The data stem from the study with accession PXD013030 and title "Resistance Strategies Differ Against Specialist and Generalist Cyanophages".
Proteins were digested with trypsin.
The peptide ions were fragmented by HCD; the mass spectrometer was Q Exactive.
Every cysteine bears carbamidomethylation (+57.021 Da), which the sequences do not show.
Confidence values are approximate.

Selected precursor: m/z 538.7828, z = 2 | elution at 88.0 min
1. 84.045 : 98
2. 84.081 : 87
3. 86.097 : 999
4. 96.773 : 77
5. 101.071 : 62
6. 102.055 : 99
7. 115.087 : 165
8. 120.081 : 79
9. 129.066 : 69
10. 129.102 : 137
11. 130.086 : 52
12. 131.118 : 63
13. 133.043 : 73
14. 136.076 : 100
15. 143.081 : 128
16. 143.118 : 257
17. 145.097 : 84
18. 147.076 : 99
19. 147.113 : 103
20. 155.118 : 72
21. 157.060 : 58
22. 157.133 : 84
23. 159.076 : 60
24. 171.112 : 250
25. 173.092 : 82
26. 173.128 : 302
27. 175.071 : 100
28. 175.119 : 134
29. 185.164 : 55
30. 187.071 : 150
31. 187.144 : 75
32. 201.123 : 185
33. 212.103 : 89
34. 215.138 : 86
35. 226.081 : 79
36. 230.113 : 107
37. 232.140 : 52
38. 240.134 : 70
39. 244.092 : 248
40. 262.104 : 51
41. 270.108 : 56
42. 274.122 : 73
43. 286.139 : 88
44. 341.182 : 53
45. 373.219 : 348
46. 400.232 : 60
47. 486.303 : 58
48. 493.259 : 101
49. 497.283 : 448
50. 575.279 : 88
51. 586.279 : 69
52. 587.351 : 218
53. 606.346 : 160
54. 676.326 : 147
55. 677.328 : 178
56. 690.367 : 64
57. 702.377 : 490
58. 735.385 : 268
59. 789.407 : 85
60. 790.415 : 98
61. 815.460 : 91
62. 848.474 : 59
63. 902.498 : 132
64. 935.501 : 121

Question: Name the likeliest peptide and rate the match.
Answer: SSSIDTIPTR
Estimated confidence: 0.99

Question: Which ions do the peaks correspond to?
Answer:
* 86.097 = immonium L/I
* 702.377 = y6
* 373.219 = y3
* 244.092 = b3-H2O
* 587.351 = y5
* 175.119 = y1
* 902.498 = y8
* 175.071 = b2
* 147.076 = a2
* 815.460 = y7
* 157.060 = b2-H2O
* 486.303 = y4
* 262.104 = b3

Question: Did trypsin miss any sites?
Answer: Missed sites: 0.

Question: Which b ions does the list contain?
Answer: b2 and b3.

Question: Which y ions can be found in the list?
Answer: y1, y3, y4, y5, y6, y7 and y8.

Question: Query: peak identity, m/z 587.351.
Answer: Peak at m/z 587.351, assigned y5: the last 5 residues (TIPTR), charge 1+.